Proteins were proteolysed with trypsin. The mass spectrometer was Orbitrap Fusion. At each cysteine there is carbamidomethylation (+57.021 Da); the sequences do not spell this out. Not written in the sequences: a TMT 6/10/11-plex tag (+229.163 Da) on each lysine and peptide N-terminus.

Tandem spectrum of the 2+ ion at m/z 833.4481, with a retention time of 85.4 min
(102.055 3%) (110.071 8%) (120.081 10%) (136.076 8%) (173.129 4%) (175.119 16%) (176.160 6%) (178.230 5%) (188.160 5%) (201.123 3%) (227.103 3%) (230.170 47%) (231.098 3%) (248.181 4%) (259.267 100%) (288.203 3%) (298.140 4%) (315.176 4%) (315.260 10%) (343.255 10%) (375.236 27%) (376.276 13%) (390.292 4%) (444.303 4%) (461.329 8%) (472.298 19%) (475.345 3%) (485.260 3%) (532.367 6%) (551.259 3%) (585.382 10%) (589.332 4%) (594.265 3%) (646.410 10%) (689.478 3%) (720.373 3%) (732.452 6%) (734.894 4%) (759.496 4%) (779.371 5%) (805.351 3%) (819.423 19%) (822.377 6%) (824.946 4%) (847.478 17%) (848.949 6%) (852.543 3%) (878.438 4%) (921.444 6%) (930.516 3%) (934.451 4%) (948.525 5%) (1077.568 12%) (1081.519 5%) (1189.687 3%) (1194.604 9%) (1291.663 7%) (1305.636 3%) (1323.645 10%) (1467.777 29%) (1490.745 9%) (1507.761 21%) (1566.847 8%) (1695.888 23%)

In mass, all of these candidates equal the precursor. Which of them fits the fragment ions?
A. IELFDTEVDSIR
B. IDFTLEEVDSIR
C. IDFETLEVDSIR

(A)

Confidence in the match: firm
Fragment ions: 102.055 Imm-E | 120.081 Imm-F | 175.119 y(1) | 230.170 tag ion | 288.203 y(2) | 315.260 a(1) | 343.255 b(1) | 375.236 y(3) | 444.303 a(2) | 472.298 b(2) | 585.382 b(3) | 589.332 y(5) | 732.452 b(4) | 819.423 y(7) | 847.478 b(5) | 930.516 b(6)-H2O | 934.451 y(8) | 948.525 b(6) | 1077.568 b(7) | 1081.519 y(9) | 1194.604 y(10) | 1291.663 b(9) | 1305.636 y(11)-H2O | 1323.645 y(11)